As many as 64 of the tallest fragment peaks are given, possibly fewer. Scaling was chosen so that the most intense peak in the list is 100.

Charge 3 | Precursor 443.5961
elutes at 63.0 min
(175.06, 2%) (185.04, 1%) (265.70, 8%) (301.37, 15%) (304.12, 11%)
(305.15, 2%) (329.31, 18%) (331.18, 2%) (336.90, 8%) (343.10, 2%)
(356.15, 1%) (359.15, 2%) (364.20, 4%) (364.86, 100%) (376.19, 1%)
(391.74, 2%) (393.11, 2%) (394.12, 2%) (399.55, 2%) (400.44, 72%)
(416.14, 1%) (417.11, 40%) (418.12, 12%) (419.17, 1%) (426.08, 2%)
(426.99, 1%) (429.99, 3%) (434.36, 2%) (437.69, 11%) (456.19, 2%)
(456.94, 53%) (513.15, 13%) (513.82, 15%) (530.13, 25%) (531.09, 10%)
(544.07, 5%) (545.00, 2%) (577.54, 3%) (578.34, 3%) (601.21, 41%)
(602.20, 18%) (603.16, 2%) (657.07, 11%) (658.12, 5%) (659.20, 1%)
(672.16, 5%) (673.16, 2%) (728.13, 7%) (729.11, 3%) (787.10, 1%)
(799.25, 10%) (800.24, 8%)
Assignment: [TMT6plex]-EANLAAIIER
Probability: 0.99
Error: +0.2 ppm
Intensity explained: 86%
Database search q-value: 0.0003
Order not shown by the fragments: E9-R10
Annotation:
265.70,y4 2+
301.37,y5 2+
304.12,y2
336.90,y6 2+
359.15,b1
364.86,b5 2+
400.44,b6 2+
417.11,y3
418.12,y3 isotope
429.99,b2
437.69,p-H2O 3+
456.94,b7 2+
513.15,b8 2+ or y4-NH3
530.13,y4
531.09,y4 isotope
544.07,b3
545.00,b3 isotope
601.21,y5
602.20,y5 isotope
657.07,b4
658.12,b4 isotope
672.16,y6
673.16,y6 isotope
728.13,b5
729.11,b5 isotope
799.25,b6

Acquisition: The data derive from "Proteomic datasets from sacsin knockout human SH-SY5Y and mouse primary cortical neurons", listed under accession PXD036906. The sample analysed here came from Mus musculus. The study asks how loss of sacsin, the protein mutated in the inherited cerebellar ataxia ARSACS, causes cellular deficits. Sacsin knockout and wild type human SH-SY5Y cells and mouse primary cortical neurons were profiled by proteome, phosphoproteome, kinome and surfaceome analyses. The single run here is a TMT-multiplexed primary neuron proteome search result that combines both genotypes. For digestion, trypsin was used. Precursor fragmentation: CID. The fragment scans are low resolution (about ±0.5 m/z).